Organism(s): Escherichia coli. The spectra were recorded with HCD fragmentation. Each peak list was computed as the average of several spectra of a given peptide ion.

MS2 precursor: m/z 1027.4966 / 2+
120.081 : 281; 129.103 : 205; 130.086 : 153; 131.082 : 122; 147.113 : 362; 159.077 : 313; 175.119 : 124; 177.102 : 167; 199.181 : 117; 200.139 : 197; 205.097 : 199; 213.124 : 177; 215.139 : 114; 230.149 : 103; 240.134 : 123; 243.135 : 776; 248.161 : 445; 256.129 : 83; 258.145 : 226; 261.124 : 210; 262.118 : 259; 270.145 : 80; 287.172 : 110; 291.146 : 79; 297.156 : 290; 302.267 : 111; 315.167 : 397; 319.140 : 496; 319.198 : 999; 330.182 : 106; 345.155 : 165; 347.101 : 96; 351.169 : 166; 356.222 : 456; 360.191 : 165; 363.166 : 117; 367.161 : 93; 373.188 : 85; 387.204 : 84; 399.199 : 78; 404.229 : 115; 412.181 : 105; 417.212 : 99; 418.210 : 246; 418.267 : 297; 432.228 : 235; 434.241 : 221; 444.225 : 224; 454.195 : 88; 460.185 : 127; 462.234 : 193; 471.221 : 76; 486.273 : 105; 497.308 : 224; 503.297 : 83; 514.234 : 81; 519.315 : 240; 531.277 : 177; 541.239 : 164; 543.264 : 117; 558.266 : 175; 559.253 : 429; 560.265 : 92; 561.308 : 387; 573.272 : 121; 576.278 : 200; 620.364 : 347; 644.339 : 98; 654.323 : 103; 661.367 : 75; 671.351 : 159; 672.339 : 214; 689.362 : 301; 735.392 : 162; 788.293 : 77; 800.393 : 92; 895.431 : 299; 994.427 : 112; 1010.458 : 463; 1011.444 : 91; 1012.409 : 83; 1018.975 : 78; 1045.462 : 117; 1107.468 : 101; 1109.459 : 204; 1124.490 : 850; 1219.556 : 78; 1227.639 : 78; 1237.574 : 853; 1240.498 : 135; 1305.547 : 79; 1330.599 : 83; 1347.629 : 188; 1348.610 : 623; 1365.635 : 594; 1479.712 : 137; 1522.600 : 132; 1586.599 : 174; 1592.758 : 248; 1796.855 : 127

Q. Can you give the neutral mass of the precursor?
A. In daltons, 2052.979, from (m/z − 1.00728) × 2.

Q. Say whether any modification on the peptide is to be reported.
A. Yes; carbamidomethylation on C12.

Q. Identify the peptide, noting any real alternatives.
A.
#1 SAVGFNIQLNDC[+57.0215]DTTVATK | almost certain, 99%

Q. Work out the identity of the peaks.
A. 319.198 y3; 1237.574 y11; 1124.490 y10; 1348.610 y12-NH3; 1365.635 y12; 319.140 internal GFN; 248.161 y2; 559.253 b6-NH3; 315.167 b4; 147.113 y1; 620.364 y6; 159.077 b2; 689.362 b7; 418.267 y4; 297.156 b4-H2O; 120.081 immonium F; 262.118 internal FN; 1592.758 y14; 418.210 internal VGFN; 519.315 y5; 432.228 internal GFNI; 258.145 b3; 444.225 b5-H2O; 434.241 a5; 672.339 b7-NH3; 129.103 y1-H2O; 576.278 b6; 205.097 internal GF; 462.234 b5; 1347.629 y12-H2O; 558.266 b6-H2O; 177.102 internal GF-CO; 735.392 y7; 671.351 b7-H2O; 130.086 y1-NH3; 1796.855 y16; 240.134 b3-H2O; 131.082 a2; 287.172 a4; 230.149 a3; 1107.468 y10-NH3; 560.265 b6-NH3 isotope; 800.393 b8-NH3; 1219.556 y11-H2O; 471.221 internal QLND; 661.367 a7

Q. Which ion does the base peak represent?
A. Identity of m/z 319.198: y3 - the last 3 residues (ATK), charge 1+.

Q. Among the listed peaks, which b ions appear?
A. b2, b3, b4, b5, b6 and b7.

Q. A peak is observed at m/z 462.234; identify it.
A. m/z 462.234 represents b5, namely the first 5 residues (SAVGF), charge 1+.